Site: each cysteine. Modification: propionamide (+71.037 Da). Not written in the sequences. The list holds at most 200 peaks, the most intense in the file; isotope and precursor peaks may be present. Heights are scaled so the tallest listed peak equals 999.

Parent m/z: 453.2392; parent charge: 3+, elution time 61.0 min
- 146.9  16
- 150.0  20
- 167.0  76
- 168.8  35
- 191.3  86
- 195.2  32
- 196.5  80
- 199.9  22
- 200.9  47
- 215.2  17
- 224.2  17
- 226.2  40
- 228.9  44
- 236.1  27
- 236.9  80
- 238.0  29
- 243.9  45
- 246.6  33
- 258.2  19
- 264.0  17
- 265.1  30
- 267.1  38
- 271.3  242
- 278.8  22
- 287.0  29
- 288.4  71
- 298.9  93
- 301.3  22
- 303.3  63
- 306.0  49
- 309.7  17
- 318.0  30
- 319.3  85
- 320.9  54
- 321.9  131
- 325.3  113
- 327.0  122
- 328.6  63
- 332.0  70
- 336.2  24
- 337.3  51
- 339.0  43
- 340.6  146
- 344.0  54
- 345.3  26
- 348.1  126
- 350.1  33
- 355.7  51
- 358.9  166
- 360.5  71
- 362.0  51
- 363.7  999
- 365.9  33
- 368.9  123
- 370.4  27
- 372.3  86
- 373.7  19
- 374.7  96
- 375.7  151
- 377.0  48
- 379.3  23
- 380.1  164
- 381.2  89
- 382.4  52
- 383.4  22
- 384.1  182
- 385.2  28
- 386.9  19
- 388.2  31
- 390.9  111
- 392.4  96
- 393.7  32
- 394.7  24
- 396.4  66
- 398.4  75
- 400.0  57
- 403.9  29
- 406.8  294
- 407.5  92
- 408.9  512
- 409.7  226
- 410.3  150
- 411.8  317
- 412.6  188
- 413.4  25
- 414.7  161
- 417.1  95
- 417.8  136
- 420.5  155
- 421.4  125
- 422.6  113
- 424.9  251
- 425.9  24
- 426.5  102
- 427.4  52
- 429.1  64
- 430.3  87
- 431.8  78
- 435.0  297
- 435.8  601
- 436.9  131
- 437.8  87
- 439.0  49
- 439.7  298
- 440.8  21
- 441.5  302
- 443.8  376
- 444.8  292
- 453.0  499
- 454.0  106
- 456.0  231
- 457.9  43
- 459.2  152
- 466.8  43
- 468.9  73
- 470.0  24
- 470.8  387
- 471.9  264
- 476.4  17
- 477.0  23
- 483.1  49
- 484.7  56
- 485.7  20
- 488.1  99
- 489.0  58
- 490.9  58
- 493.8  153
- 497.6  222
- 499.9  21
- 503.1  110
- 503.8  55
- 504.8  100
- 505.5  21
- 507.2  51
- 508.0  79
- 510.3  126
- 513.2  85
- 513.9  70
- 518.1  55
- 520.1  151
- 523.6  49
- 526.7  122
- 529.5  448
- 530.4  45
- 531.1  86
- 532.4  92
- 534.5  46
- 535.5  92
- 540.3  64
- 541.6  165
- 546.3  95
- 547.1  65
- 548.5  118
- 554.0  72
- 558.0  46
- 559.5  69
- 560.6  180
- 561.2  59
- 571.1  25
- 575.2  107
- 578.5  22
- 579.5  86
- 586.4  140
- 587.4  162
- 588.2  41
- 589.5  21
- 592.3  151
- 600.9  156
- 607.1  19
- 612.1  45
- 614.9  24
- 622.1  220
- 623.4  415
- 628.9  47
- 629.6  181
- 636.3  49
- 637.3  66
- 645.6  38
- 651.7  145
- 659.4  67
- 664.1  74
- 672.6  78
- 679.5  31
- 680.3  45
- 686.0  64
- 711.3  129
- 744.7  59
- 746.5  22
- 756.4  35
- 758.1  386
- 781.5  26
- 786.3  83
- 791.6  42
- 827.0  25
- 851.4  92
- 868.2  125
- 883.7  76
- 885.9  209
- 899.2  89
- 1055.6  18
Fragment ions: 358.9 = y3, 529.5 = y5, 786.3 = y8, 758.1 = b8, 443.8 = b10++, 535.5 = b12++, 592.3 = b13++, 530.4 = y5 M+1
Rank 1: INSAADDAAGLAIR
Match probability: 0.90
Molecular formula: C56H96N18O21; Theoretical neutral mass: 1356.6997 Da; Mass error: -2.9 ppm; Bonds covered: 7 of 13; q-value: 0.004; Neutral mass: 1356.696 Da; Residues whose order the peaks leave open: I1-D6, D7-A8

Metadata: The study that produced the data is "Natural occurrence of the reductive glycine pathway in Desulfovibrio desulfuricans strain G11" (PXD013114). This one is from Desulfovibrio falkowii. Tests whether Desulfovibrio desulfuricans strain G11 fixes CO2 through the reductive glycine pathway. Label-free proteomes of cells grown autotrophically (H2/CO2/sulphate) were compared with cells grown heterotrophically with added acetate (acetate/H2/CO2/sulphate), in biological replicates; only two heterotrophic runs are in this set. Protein cleavage by trypsin. MS instrument: LTQ Orbitrap | fragmentation: CID. Expect fragment mass errors of up to 0.5 m/z.